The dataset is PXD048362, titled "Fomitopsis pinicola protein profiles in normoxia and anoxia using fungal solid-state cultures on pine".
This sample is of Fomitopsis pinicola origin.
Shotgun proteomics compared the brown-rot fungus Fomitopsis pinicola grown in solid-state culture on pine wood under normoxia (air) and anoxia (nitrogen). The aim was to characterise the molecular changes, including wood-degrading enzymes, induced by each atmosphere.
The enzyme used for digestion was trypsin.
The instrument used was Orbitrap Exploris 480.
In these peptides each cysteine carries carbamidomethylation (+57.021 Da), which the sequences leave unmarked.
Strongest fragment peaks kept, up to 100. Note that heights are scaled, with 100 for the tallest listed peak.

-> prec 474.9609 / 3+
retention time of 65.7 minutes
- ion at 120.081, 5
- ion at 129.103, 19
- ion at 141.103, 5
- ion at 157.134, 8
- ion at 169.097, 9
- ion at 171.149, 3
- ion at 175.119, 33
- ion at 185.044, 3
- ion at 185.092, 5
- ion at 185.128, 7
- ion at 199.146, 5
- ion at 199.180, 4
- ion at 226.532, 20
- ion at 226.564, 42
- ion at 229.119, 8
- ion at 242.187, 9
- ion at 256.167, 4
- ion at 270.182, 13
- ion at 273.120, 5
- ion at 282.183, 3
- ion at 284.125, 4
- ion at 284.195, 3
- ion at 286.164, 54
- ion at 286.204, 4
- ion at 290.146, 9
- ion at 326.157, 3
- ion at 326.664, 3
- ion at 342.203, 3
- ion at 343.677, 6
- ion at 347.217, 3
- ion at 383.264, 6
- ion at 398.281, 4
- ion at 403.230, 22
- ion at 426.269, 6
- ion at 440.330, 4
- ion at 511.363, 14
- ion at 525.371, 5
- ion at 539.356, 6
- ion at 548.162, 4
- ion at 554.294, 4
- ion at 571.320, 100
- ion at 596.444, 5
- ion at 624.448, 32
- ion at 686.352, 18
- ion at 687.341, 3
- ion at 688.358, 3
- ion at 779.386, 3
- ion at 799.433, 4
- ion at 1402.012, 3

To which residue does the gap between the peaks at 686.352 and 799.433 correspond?
A residue mass of 113.084, that of leucine or isoleucine (L/I), matches the observed gap of 113.081.

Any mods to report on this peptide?
No modification to report.

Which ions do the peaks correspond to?
m/z 141.103: internal PA-CO
m/z 157.134: internal AL-CO
m/z 169.097: internal PA
m/z 171.149: internal VV-CO
m/z 175.119: y1
m/z 185.128: internal AL
m/z 199.146: internal VV
m/z 229.119: internal ID
m/z 242.187: b2
m/z 270.182: internal VVA
m/z 273.120: y2-NH3
m/z 282.183: internal PAI
m/z 284.125: internal DPA
m/z 284.195: internal VAL
m/z 286.164: y5²⁺
m/z 290.146: y2
m/z 342.203: internal LID
m/z 343.677: y6²⁺
m/z 383.264: internal VVAL
m/z 403.230: y3
m/z 511.363: b5
m/z 554.294: y5-NH3
m/z 571.320: y5
m/z 624.448: b6
m/z 686.352: y6
m/z 799.433: y7

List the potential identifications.
LKVVALIDPAIDR
Probability correct: 0.99